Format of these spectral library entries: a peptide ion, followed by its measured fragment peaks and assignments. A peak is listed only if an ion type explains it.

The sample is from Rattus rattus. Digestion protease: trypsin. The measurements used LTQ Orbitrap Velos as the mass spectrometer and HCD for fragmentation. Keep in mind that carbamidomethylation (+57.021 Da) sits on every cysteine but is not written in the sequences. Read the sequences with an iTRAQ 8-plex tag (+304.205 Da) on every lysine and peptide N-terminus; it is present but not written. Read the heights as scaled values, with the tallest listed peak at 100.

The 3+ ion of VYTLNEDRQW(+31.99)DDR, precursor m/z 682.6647
* 102.055 : 3 E immonium
* 112.087 : 13 R-NH3 immonium
* 136.076 : 40 Y immonium
* 158.092 : 15 y1-NH3
* 175.119 : 95 y1
* 216.097 : 3 int NE-CO
* 237.123 : 4 int YT-CO
* 244.093 : 4 int NE
* 247.108 : 6 int YT-H2O
* 265.118 : 5 int YT
* 272.137 : 4 y2-H2O
* 273.119 : 14 y2-NH3
* 290.146 : 100 y2
* 305.210 : 9 whole tag
* 376.282 : 10 a1
* 404.278 : 42 b1
* 405.173 : 4 y3
* 454.202 : 10 y6²⁺
* 567.344 : 11 b2
* 606.215 : 16 y4-NH3
* 618.262 : 10 int DRQW(+31.99)
* 623.244 : 4 y4
* 650.379 : 10 b3-H2O
* 668.392 : 4 b3
* 733.289 : 10 y5-H2O
* 751.300 : 8 y5
Posterior probability: 90%

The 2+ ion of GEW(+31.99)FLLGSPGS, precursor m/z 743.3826
* 127.087 : 12 int PG-CO
* 145.061 : 34 y2-H2O
* 155.082 : 48 int PG
* 157.097 : 13 int SP-CO
* 163.071 : 4 y2
* 167.081 : 12 int SP-H2O
* 171.113 : 4 int LG
* 185.092 : 8 int SP
* 242.114 : 92 y3-H2O
* 260.124 : 96 y3
* 305.209 : 8 whole tag
* 329.146 : 5 y4-H2O
* 347.157 : 3 y4
* 362.231 : 30 b1
* 386.168 : 10 y5-H2O
* 463.279 : 14 a2
* 491.274 : 33 b2
* 681.348 : 29 a3
* 709.343 : 100 b3
* 828.417 : 61 a4
* 856.413 : 56 b4
* 941.501 : 13 a5
* 969.497 : 21 b5
* 1082.581 : 6 b6
* 1208.626 : 5 b8-H2O
* 1226.634 : 9 b8
Posterior probability: 90%

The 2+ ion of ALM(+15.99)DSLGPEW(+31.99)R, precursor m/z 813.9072
* 112.086 : 24 R-NH3 immonium
* 158.091 : 39 y1-NH3
* 175.118 : 62 y1
* 284.123 : 21 int GPE
* 305.208 : 14 whole tag
* 348.250 : 12 a1
* 376.159 : 100 y2-NH3
* 376.244 : 94 b1
* 393.186 : 44 y2
* 489.328 : 15 b2
* 502.189 : 7 int GPEW(+31.99)
* 602.253 : 23 y4-NH3
* 619.278 : 13 y4
* 659.272 : 27 y5-NH3
* 676.300 : 20 y5
* 687.386 : 7 b4-CH4SO
* 789.385 : 10 y6
* 876.416 : 29 y7
Posterior probability: 90%

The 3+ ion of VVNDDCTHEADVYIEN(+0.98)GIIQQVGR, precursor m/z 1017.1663
* 110.071 : 47 H immonium
* 136.076 : 3 Y immonium
* 175.119 : 6 y1
* 211.119 : 3 int TH-CO
* 232.141 : 9 y2
* 239.114 : 5 int TH
* 249.098 : 3 int HE-H2O
* 267.109 : 6 int HE
* 305.210 : 6 whole tag
* 331.210 : 5 y3
* 376.284 : 7 a1
* 404.278 : 49 b1
* 453.173 : 9 int HEAD
* 459.269 : 6 y4
* 503.346 : 16 b2
* 570.301 : 3 y5-NH3
* 587.330 : 11 y5
* 614.289 : 6 b8-H2O²⁺
* 617.389 : 6 b3
* 623.294 : 22 b8²⁺
* 687.816 : 42 b9²⁺
* 700.410 : 14 y6
* 723.334 : 18 b10²⁺
* 732.417 : 11 b4
* 771.843 : 7 b11-H2O²⁺
* 772.340 : 8 b11-NH3²⁺
* 780.847 : 100 b11²⁺
* 813.491 : 3 y7
* 830.381 : 20 b12²⁺
* 847.443 : 18 b5
* 870.516 : 45 y8
* 911.913 : 7 b13²⁺
* 985.543 : 17 y9
* 1007.473 : 9 b6
* 1080.525 : 2 a7
* 1096.571 : 3 y10-H2O
* 1108.521 : 17 b7
* 1114.587 : 19 y10
* 1227.673 : 10 y11
* 1390.733 : 3 y12
Posterior probability: 99%